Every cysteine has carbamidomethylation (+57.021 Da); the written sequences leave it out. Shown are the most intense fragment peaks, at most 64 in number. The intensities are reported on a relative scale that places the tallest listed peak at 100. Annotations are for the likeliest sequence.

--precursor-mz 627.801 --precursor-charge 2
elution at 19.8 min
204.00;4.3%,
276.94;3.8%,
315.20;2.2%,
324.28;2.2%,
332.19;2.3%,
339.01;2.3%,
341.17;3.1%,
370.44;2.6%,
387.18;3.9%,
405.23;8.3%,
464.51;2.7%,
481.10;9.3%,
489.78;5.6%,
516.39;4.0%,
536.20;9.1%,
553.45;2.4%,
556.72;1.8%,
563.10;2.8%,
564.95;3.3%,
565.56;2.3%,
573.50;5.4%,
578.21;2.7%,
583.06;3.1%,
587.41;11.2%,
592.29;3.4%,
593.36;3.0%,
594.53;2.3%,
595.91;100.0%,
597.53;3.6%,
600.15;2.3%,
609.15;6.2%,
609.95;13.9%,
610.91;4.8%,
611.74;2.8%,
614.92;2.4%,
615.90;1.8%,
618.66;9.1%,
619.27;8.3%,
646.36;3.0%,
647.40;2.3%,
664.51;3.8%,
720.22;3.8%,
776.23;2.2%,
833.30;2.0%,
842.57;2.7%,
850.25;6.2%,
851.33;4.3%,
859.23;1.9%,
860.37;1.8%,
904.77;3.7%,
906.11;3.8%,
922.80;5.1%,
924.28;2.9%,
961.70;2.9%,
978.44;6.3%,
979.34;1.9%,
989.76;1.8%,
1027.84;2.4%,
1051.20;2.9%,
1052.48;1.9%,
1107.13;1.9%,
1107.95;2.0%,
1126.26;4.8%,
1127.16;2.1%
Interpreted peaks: 204.00 y2+ +GK, 332.19 y3+ +K, 536.20 y5+ +GF, 978.44 y8+ +QWQ, 489.78 y8++, 276.94 b2+ +M[Oxidation]E, 405.23 b3+ +Q, 776.23 b6+ +WQG, 833.30 y7-NH3+, 563.10 a4+, 618.66 precursor-H2O++, 979.34 y8+ iso1
Putative IDs: {"M[Oxidation]EQWQGFKGK": "99%"}
Theoretical neutral mass: 1253.5863 Da
Bonds covered: 6 of 9
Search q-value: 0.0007
Protein: Formate acetyltransferase (C8U37_10827, A0A2T5IKY9)
Organism: Trichococcus patagoniensis
Precursor neutral mass: 1253.587 Da

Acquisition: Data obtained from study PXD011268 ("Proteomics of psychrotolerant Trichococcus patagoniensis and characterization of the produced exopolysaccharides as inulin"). In terms of species, the sample is from Trichococcus patagoniensis. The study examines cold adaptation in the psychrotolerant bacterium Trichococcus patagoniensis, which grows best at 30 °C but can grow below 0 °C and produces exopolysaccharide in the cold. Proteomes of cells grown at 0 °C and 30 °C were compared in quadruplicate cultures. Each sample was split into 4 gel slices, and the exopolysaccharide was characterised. Enzyme used for proteolysis: trypsin. Acquisition: CID on LTQ Orbitrap. The fragment scans are low resolution (about ±0.5 m/z).